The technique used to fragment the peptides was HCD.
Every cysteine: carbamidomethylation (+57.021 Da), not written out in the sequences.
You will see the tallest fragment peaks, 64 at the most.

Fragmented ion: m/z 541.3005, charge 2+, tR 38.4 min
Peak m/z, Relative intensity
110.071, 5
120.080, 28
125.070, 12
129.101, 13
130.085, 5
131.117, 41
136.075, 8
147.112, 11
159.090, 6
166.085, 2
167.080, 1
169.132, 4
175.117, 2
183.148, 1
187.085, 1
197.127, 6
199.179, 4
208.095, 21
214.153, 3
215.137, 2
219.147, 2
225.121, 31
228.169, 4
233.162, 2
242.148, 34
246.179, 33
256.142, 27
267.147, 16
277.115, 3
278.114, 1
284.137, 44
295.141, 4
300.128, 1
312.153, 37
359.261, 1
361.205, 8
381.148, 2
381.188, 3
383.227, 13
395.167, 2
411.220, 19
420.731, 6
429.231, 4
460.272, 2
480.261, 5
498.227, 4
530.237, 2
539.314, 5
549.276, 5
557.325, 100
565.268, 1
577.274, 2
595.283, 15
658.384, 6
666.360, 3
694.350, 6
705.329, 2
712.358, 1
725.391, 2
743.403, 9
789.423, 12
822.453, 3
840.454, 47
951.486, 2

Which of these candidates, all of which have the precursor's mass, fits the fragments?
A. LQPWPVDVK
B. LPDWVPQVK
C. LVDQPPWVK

A, namely LQPWPVDVK. The counts of b and y ions that match are 9 for A, 2 for B and 2 for C.

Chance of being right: 0.99
Peak labels: y1-H2O+ 129.101, y1-NH3+ 130.085, y1+ 147.112, imm W 159.090, int. PV-CO 169.132, int. PV 197.127, a2+ 214.153, b2-NH3+ 225.121, y2-H2O+ 228.169, b2+ 242.148, y2+ 246.179, int. PW-CO 256.142, int. PW 284.137, int. PVD 312.153, y3+ 361.205, int. PWP 381.188, int. PVDV 411.220, y7++ 420.731, y4+ 460.272, int. WPVD 498.227, y5-H2O+ 539.314, y5+ 557.325, int. PWPVD 595.283, int. PWPVDV 694.350, y6-H2O+ 725.391, y6+ 743.403, y7+ 840.454, y8-NH3+ 951.486